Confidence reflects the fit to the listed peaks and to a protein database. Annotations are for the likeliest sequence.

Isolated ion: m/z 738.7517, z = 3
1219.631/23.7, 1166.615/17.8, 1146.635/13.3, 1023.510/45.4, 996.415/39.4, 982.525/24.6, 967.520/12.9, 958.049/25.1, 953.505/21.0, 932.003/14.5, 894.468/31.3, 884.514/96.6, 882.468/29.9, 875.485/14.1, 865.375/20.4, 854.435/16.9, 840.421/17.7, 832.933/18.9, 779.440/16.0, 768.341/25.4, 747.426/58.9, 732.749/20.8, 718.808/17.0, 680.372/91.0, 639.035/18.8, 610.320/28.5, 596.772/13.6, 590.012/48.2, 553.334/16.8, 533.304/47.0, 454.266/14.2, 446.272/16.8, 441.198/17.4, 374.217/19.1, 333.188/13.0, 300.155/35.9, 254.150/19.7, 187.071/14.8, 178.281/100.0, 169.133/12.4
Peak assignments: y6 747.426; y6^2+ 374.217; y7 +Q 875.485; y10 +SAI 1146.635; y16^2+ 884.514; y17^2+ +F 958.049; y17^3+ 639.035; b2 +EG 187.071; b3 +I 300.155; p-H2O^3+ 732.749
Sequence: EGIFPQAVIISAIQPPHIQR
P(correct): 90%
Calculated monoisotopic mass: 2213.2321 Da
Error: +0.5 ppm
Explained intensity: 28%
Backbone bonds with an ion: 6 of 19
Protein: Surfactin synthase thioesterase subunit (srfAD, Q08788)
Organism: Bacillus subtilis
Precursor neutral mass: 2213.233 Da
Residues whose order the peaks leave open: E1-G2, P5-I10, S11-I13, P15-R20

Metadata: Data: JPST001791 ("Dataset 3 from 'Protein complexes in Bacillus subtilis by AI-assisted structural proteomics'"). Sample from Bacillus subtilis subsp. subtilis str. 168. In-cell crosslinking mass spectrometry with the cleavable crosslinker DSSO was used to map protein-protein interactions in Bacillus subtilis. For this dataset the soluble proteome of crosslinked cells was separated by protein size exclusion chromatography into pools, each digested, with crosslinked peptides enriched and fractionated by cation exchange and peptide size exclusion chromatography before LC-MS; results were used to validate AlphaFold-Multimer models. The sample: strain: 168; material: cells, soluble proteome; treatment: in-cell crosslinking with DSSO; extract: crosslinked peptides enriched by cation exchange and size exclusion chromatography. enzyme=trypsin. These spectra were measured on Orbitrap Fusion Lumos.